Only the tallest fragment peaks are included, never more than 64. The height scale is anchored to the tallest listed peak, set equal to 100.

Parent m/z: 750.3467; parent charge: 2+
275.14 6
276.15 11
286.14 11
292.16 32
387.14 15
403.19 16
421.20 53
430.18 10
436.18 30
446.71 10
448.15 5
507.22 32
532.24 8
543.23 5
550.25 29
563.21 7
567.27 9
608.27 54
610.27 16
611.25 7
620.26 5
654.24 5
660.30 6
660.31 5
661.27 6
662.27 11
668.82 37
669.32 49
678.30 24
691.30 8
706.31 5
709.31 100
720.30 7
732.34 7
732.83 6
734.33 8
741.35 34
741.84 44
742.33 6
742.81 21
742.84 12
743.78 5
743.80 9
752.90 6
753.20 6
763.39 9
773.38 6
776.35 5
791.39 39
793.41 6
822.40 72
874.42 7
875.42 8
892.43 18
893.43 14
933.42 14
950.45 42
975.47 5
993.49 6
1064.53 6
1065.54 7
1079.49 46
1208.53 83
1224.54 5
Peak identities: 275.14 = b2-NH3 | 292.16 = b2 | 387.14 = int(EEQ) | 403.19 = b3-H2O | 421.20 = b3 | 436.18 = y3 | 507.22 = y4 | 532.24 = b4-H2O | 550.25 = b4 | 608.27 = y5 | 660.30 = b5-H2O | 660.31 = y11-NH3++ | 668.82 = y11++ | 669.32 = y11++ 13C | 678.30 = b5 | 691.30 = y6-H2O | 709.31 = y6 | 741.35 = parent-H2O++ | 741.84 = parent-H2O++ 13C | 763.39 = a6 | 773.38 = b6-H2O | 791.39 = b6 | 822.40 = y7 | 874.42 = b7-H2O | 875.42 = b7-H2O 13C | 892.43 = b7 | 933.42 = y8-NH3 | 950.45 = y8 | 975.47 = b8-H2O | 1079.49 = y9 | 1208.53 = y10 | 1224.54 = b10
Candidate peptides:
  YKEEQLTTAC[+57.0215]EK 99%
Modified residues: carbamidomethylation on C10 | Elemental formula: C63H102N16O24S | Theoretical neutral mass: 1498.6974 Da | Matched intensity: 78% | Neutral mass: 1498.679 Da

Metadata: The sample: organism: Macaca fascicularis; material: sperm. Cleaved with trypsin. Acquisition was done on timsTOF Pro.